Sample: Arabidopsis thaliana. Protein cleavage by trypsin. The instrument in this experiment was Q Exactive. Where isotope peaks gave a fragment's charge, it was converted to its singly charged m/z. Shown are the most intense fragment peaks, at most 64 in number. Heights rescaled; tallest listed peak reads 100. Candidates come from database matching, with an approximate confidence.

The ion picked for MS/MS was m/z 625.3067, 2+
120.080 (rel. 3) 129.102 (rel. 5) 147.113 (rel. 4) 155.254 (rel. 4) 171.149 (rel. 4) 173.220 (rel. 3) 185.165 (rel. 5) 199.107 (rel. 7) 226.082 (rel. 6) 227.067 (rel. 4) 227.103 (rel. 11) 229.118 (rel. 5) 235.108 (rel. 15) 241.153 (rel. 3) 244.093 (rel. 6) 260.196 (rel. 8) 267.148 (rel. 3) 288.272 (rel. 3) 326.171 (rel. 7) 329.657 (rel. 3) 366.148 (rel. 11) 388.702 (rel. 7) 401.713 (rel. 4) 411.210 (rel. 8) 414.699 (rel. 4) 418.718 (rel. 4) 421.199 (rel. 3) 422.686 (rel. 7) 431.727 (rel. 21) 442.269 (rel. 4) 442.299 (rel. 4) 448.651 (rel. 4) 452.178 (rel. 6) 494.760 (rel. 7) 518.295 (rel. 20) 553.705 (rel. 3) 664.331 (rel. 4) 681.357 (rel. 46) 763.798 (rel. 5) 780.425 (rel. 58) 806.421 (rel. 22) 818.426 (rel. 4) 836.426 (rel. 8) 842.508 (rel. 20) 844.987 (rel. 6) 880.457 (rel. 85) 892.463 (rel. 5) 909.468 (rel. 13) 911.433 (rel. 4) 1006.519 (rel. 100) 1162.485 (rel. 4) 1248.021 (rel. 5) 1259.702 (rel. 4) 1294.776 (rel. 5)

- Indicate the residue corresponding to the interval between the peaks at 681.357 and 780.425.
  With a residue mass of 99.068, valine (V) matches the gap of 99.068.

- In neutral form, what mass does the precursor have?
  1248.599 Da, from (m/z − 1.00728) × 2.

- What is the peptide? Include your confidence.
  ENPEVYTIER
Est. probability: 99%

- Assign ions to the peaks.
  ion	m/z
internal-PE-CO	199.107
b2-H2O	226.082
b2-NH3	227.067
internal-PE	227.103
internal-EV	229.118
b2	244.093
internal-PEV	326.171
b4-H2O	452.178
y8-H2O(2+)	494.760
y4	518.295
y5-NH3	664.331
y5	681.357
y6	780.425
y7	909.468
y8	1006.519

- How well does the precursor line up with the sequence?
  Error +0.2 ppm vs. calculated m/z 625.3066.

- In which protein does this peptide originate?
  Small ribosomal subunit protein mS75 (GCD1, Q9LVA9), residues 195 to 204 (not unique: other genes encoding it, 3).